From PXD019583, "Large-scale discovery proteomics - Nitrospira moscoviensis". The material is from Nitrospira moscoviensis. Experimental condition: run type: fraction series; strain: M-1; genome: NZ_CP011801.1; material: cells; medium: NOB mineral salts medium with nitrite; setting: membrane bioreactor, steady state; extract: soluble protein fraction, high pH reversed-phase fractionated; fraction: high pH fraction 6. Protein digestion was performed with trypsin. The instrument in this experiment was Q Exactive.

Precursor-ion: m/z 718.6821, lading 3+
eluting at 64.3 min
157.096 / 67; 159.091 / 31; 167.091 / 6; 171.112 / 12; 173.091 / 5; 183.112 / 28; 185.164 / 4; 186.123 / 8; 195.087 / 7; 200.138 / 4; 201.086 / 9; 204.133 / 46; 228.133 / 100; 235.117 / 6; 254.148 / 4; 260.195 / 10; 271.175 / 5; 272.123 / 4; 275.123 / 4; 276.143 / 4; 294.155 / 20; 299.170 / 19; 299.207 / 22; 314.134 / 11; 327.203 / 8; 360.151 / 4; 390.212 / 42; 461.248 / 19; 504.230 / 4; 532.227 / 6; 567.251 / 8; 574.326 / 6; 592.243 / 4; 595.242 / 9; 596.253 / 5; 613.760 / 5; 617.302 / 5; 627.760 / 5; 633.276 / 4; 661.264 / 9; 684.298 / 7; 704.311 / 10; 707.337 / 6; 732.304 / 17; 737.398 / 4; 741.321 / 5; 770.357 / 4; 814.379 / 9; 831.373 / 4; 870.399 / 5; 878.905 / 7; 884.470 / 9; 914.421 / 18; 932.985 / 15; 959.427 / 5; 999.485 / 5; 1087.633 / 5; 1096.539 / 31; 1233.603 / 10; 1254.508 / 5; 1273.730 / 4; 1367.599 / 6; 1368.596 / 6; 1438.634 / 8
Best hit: VGAVAEAEGHHPDFYLAWGK (prob. 99%)
Formula: C100H140N26O28
Monoisotopic mass: 2153.0330 Da
Intensity explained: 69%
Bond coverage: 14 of 19
Organism: Nitrospira moscoviensis
Precursor neutral mass: 2153.024 Da
Order not shown by the fragments: V1-G2, A7-H10, G19-K20
Explained peaks:
m/z 204.133: y2+
m/z 390.212: y3+
m/z 461.248: y4+
m/z 574.326: y5+
m/z 737.398: y6+
m/z 884.470: y7+
m/z 999.485: y8+
m/z 1096.539: y9+
m/z 1233.603: y10+
m/z 617.302: y10++
m/z 814.379: y14++
m/z 878.905: y15++
m/z 914.421: y16++
m/z 157.096: b2+
m/z 228.133: b3+
m/z 327.203: b4+
m/z 186.123: y2-H2O+
m/z 770.357: y13-NH3++
m/z 870.399: y15-NH3++
m/z 200.138: a3+
m/z 299.207: a4+
m/z 167.091: int. GH-CO
m/z 171.112: int. AV
m/z 173.091: int. AE-CO
m/z 195.087: int. GH
m/z 201.086: int. AE
m/z 235.117: int. HP
m/z 272.123: int. AEA
m/z 275.123: int. HH
m/z 299.170: int. GAVA
m/z 360.151: int. PDF
m/z 707.337: int. PDFYLA
m/z 159.091: Imm-W